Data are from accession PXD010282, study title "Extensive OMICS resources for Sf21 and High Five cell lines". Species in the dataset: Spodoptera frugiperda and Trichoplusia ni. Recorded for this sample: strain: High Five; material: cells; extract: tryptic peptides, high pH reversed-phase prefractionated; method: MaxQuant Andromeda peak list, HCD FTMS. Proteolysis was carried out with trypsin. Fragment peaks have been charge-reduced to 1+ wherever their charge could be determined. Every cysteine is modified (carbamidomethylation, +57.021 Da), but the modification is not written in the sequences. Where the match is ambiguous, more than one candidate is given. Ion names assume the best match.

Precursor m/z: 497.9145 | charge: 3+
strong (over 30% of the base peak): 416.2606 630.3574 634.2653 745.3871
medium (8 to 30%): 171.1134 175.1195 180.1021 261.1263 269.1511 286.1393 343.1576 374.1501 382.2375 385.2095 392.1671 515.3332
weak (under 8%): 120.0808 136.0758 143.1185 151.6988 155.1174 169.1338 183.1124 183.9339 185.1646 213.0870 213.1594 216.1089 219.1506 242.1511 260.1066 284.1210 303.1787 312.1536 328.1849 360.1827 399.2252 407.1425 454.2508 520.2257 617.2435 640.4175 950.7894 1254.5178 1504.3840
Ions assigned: y1+ (175.1195), y2+ (303.1787), y3+ (416.2606), y4+ (515.3332), y5+ (630.3574), y6+ (745.3871), b2+ (261.1263), b3+ (392.1671), b4+ (520.2257), b5+ (634.2653), b3-H2O+ (374.1501), b5-NH3+ (617.2435), int. VL-CO (185.1646), int. VL (213.1594), int. LQ (242.1511), int. MQ (260.1066), int. DVL (328.1849), int. M(+15.99)MQ (407.1425)
What it could be:
* IM(+15.99)MQNIDDVLQR | very strong
Mods: oxidation on M2; Formula: C61H106N18O21S2; Theoretical neutral mass: 1490.7221 Da; Precursor error: -0.3 ppm; Matched intensity: 68%; Cleavages seen: 10 of 11; Measured neutral mass: 1490.722 Da